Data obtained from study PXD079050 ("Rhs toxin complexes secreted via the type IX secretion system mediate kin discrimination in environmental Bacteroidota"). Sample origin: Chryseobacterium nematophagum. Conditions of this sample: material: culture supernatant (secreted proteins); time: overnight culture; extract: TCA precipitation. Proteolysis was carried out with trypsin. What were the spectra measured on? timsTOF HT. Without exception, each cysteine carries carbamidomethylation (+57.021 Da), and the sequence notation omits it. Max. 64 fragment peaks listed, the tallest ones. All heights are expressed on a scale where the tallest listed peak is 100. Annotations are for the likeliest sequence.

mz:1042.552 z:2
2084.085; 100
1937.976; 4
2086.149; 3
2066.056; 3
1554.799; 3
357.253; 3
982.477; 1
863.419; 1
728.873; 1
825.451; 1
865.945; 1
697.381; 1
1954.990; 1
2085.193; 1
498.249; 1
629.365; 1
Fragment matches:
m/z 357.253: y3 +PLK
m/z 1554.799: y13
m/z 982.477: b9
m/z 1937.976: b17
m/z 2084.085: precursor
Best hit: TITDVVSHEFFHTVNPLK 60%
Neutral mass: 2083.089 Da